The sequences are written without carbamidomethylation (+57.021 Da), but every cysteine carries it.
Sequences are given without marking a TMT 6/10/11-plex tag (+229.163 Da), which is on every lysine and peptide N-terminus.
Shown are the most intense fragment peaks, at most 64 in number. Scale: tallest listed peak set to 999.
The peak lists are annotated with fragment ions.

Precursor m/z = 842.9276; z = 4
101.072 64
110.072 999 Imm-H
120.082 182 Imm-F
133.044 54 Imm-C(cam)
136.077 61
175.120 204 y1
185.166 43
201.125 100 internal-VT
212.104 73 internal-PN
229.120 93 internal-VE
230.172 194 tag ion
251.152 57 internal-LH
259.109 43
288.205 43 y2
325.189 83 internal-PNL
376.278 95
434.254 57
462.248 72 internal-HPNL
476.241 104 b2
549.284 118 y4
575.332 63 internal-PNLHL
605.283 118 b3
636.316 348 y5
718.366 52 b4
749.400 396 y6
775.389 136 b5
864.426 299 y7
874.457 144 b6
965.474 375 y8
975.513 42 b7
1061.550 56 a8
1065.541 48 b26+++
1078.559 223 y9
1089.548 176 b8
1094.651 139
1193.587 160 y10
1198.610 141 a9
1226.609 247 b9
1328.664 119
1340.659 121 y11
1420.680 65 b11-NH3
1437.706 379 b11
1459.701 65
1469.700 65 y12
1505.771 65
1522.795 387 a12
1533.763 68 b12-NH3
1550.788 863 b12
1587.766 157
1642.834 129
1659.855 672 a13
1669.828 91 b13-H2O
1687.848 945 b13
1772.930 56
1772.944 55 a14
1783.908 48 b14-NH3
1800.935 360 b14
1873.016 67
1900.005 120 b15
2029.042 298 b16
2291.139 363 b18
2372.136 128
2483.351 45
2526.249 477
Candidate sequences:
* MDELGVTNHPNLHLVEFDLTDLSTCIR | almost certain, 99%
PTMs: only the fixed ones
Elemental formula: C143[13C]4H235N38[15N]O47S2
Explained intensity: 85%
Bond coverage: 23 of 26
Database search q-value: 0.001
Organism: Cupriavidus necator
Precursor neutral mass: 3367.681 Da
Order taken from the database: M1-D2, P10-N11, T24-C25

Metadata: Sample origin: Cupriavidus necator H16. Sample details: strain: H16; material: cells. Protease: trypsin. Note that the instrument was Q Exactive. Charge deconvolution was applied to those fragments whose charge was readable.